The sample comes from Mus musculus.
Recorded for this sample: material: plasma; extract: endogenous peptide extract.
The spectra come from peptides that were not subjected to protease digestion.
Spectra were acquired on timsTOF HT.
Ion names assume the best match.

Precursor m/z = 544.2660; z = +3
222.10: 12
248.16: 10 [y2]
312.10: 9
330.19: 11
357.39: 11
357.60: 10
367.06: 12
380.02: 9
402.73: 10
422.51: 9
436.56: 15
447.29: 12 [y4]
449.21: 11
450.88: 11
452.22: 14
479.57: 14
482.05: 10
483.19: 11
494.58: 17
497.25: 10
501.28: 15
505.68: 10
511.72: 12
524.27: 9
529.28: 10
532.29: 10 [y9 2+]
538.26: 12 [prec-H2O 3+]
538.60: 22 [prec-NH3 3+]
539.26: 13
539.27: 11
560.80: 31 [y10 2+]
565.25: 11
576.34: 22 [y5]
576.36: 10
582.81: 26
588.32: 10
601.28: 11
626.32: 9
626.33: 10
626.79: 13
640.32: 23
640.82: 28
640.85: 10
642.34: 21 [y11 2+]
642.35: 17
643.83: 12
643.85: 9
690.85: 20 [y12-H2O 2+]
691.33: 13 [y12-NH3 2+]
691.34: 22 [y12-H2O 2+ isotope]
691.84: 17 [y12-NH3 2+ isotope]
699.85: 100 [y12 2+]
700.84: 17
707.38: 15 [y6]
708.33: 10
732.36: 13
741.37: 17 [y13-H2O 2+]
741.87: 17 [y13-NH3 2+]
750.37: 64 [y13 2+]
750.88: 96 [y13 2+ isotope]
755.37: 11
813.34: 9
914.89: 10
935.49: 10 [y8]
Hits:
1) MTDYGKDLMEKAKT, 0.99
Precursor error: +1.2 ppm; Backbone bonds with an ion: 10 of 13; Protein match: Apolipoprotein A-II (Apoa2, P09813); Location: 41-54; Neutral mass: 1629.776 Da; Stretches of unproven order: D7-L8, K11-A12, K13-T14